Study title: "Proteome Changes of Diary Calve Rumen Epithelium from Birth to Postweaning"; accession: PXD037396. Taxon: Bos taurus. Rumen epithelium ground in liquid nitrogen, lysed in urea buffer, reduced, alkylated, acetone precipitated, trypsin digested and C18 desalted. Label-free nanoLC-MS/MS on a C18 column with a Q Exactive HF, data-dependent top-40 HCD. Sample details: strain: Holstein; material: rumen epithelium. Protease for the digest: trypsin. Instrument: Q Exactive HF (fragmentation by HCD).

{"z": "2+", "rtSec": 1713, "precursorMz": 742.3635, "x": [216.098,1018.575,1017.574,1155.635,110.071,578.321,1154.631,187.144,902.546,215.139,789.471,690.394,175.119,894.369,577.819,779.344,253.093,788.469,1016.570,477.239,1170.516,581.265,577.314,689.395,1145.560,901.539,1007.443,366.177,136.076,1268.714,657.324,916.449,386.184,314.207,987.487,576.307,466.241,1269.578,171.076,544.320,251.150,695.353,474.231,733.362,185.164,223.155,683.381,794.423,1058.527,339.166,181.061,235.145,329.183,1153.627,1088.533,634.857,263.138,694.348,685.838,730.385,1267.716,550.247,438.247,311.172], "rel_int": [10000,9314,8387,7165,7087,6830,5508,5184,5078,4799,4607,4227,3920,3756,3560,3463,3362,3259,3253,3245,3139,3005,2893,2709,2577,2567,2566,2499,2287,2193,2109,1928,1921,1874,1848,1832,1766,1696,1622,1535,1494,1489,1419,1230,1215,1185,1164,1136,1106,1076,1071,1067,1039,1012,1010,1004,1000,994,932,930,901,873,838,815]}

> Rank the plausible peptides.
TIVYLDGTAQSC(cam)R (confidence 99%)

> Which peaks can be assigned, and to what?
136.076 (Imm-Y), 175.119 (y1), 187.144 (a2), 215.139 (b2), 314.207 (b3), 550.247 (y4), 733.362 (p-H2O++), 779.344 (y7), 894.369 (y8), 1007.443 (y9), 1170.516 (y10), 1269.578 (y11)
Probable co-eluting peptide: SQIHDIVLVGGSTR (2+), giving 216.098 (b2), 329.183 (b3), 466.241 (b4), 477.239 (y5), 576.307 (y6), 581.265 (b5), 689.395 (y7), 694.348 (b6), 901.539 (y9), 1016.570 (y10), 1153.627 (y11)